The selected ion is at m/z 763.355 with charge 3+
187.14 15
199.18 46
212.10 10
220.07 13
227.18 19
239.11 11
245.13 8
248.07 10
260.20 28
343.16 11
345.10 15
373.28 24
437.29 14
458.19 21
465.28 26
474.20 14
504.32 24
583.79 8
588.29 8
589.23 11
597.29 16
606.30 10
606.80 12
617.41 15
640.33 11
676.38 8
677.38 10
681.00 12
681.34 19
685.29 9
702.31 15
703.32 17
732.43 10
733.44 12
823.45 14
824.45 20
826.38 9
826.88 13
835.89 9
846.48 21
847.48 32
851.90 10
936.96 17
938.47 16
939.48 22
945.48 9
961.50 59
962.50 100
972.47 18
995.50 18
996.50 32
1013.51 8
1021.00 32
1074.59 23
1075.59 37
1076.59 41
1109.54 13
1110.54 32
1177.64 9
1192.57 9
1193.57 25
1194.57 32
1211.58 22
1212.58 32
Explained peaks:
851.90 y14++
936.96 y16++
972.47 y17++
1021.00 y18++
681.00 y18+++
248.07 b2
220.07 a2
681.34 y18+++ isotope
Ranked matches:
  C(cam)SPAGIGC(cam)C(cam)LKDYMSLQLSK, 0.60

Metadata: Source organism: Magallana hongkongensis. Method development for extracting proteins from microscopic biominerals, using the larval shells of the Hong Kong oyster. Shell proteins were extracted and analysed by bottom-up proteomics to establish a reproducible workflow. Conditions of this sample: material: larval shell; time: larva. The peptides result from digestion with trypsin. Instrument: Orbitrap Fusion Lumos (fragmentation by HCD).